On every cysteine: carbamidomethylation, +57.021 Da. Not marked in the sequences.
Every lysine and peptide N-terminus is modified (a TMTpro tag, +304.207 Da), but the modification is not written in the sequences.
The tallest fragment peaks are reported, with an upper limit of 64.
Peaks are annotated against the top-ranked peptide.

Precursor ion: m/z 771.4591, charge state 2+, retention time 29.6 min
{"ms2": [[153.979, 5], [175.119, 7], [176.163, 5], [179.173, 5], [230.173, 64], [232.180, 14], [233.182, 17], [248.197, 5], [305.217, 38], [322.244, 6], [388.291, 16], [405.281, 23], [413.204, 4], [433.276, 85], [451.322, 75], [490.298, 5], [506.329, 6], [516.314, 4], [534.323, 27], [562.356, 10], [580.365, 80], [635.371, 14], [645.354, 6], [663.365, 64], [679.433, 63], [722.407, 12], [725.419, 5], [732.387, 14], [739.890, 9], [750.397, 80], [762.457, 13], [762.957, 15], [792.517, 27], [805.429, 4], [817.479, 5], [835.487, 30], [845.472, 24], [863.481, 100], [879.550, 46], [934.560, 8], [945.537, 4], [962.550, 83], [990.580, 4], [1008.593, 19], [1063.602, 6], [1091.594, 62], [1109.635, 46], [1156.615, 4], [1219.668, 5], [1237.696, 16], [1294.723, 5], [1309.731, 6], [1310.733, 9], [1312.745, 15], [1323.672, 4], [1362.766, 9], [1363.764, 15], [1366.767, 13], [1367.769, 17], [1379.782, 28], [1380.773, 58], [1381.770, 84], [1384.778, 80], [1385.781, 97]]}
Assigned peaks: y1 (451.322), y2 (580.365), y3 (679.433), y4 (792.517), y5 (879.550), y6 (1008.593), y7 (1109.635), b1 (433.276), b2 (534.323), b3 (663.365), b4 (750.397), b5 (863.481), b6 (962.550), b7 (1091.594), y2-H2O (562.356), y6-H2O (990.580), b2-H2O (516.314), b3-H2O (645.354), b4-H2O (732.387), b5-H2O (845.472), a1 (405.281), a2 (506.329), a3 (635.371), a4 (722.407), a5 (835.487), a6 (934.560), a7 (1063.602), p-H2O(2+) (762.457), tag ion (305.217), p-H2O(2+) isotope (762.957)
First choice: QTESLVEK, high, 99%
Modified residues: only the fixed ones | Elemental formula: C55[13C]14H118N12[15N]4O22 | Precursor error: +5.1 ppm | Explained intensity: 63% | Source protein: Condensin complex subunit 1 (NCAPD2, Q15021) | Protein's organism: Homo sapiens | Neutral mass: 1540.904 Da

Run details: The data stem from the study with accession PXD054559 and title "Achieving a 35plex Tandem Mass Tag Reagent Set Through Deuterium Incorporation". Sample origin: Homo sapiens. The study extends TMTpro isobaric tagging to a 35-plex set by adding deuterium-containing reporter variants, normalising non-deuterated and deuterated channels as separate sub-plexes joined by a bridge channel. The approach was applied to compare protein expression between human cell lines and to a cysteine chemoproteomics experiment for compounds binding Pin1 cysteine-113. Recorded for this sample: material: cells. Proteins were subjected to digestion with trypsin. The fragmentation method was HCD.